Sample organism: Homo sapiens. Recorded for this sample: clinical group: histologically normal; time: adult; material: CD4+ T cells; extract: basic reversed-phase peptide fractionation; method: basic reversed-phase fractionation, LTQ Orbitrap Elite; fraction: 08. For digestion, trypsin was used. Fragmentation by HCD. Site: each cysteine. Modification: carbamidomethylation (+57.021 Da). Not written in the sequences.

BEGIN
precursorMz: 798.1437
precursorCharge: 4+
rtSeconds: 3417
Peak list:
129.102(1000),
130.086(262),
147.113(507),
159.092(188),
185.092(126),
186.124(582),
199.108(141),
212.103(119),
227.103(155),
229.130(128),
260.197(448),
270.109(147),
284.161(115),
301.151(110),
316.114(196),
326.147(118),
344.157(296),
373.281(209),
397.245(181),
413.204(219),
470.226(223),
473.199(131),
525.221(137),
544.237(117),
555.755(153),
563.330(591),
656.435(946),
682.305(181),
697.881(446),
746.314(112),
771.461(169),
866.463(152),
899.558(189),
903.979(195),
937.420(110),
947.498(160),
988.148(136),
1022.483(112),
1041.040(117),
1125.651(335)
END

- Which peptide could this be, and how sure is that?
  (carb)-GKDEAMAIGGHWSPSLDGPDPEKDPSVLIK - 0.99

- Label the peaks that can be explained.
  y(1)-H2O 129.102, y(1)-NH3 130.086, y(1) 147.113, Imm-W 159.092, internal SP 185.092, internal PE-CO 199.108, b(2)-NH3 212.103, internal PE 227.103, b(2) 229.130, y(2) 260.197, internal DGP 270.109, internal PSV 284.161, internal DEA 316.114, b(3)-H2O 326.147, b(3) 344.157, y(3) 373.281, internal PSVL 397.245, internal PSLD 413.204, internal DPEK 470.226, b(4) 473.199, b(5) 544.237, b(11)++ 555.755, y(10)++ 563.330, y(6) 656.435, internal PDPEKD 682.305, y(13)++ 697.881, b(7) 746.314, y(7) 771.461, y(8) 899.558, y(17)++ 903.979, y(18)++ 947.498, y(10) 1125.651

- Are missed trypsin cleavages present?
  2 left uncut: after K2 and K23.